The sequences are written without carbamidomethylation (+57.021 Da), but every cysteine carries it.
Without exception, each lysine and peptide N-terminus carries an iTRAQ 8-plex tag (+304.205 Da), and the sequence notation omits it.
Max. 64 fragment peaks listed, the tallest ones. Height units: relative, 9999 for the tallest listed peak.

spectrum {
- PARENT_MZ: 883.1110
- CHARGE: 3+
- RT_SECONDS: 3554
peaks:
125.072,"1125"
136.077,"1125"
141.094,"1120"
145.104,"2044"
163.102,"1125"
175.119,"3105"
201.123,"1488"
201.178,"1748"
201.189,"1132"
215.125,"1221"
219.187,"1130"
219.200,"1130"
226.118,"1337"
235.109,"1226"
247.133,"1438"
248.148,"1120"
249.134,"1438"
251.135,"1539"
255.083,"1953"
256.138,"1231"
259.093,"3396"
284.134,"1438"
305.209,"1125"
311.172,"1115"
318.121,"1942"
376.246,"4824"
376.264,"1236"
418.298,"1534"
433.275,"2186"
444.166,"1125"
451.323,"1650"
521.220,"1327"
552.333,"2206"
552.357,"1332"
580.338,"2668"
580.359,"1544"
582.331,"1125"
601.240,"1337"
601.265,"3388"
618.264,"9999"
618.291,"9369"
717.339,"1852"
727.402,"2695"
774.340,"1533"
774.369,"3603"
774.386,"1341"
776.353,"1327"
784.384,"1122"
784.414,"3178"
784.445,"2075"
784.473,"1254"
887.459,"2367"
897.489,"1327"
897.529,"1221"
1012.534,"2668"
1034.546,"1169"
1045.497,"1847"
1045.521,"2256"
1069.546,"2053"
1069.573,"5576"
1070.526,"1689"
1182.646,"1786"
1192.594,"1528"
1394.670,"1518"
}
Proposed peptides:
1. AGFFGLDGLASDFGTLGVPWCR [0.99]
Modifications: only the fixed ones
Molecular formula: C115[13C]7H179N30[15N]O33S
Calculated mass: 2646.3207 Da
Backbone bonds with an ion: 18 of 21
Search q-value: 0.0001
Observed mass: 2646.311 Da
Residues the ladder does not order: S11-D12, G14-T15, W20-C21
Matched peaks: 618.29 is y4; 1069.57 is b8; 376.25 is b1; 774.37 is y6; 601.27 is y4-NH3; 175.12 is y1; 727.40 is b4; 580.34 is b3; 1012.53 is b7; 887.46 is y7; 1045.52 is y9; 433.28 is b2; 784.45 is b5; 318.12 is y2-NH3; 717.34 is y5; 1182.65 is b9; 1192.59 is y10; 1394.67 is y12; 521.22 is y3; 897.53 is b6

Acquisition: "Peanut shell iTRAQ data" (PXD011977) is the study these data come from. The material is from Arachis hypogaea. Experimental condition: run type: fraction series; material: shell; extract: high-pH reversed-phase peptide fraction; itraq channels: mixed treatment conditions. Digestion was done with trypsin. Data acquired on TripleTOF 5600.